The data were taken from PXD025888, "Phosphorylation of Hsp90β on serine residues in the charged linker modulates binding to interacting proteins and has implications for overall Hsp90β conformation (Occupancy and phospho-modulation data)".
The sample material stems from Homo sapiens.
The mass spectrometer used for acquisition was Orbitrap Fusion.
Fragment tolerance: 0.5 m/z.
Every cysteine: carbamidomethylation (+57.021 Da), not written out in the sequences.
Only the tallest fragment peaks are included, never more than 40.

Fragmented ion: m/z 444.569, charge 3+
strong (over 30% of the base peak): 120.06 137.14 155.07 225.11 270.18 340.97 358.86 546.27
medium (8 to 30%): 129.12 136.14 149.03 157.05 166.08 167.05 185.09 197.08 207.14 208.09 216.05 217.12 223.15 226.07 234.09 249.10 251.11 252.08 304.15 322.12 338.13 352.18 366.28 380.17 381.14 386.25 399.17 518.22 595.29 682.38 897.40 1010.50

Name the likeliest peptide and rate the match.
PSHLTNK[Label:13C(6)15N(2)]FEDK[Label:13C(6)15N(2)], probability 99%

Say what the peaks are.
120.06 = immonium F, 137.14 = y1-18, 155.07 = y1, 157.05 = a2, 167.05 = b2-18, 185.09 = b2, 270.18 = y2, 304.15 = b3-18, 322.12 = b3, 381.14 = y3-18, 399.17 = y3, 518.22 = b5-18, 546.27 = y4, 682.38 = y5, 897.40 = y7, 1010.50 = y8

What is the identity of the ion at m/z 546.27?
m/z 546.27 = y4; the last 4 residues (FEDK), charge 1+.

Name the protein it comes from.
Protein disulfide-isomerase A3 (PDIA3, P30101), residues 208 to 218.

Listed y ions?
y1, y2, y3, y4, y5, y7 and y8.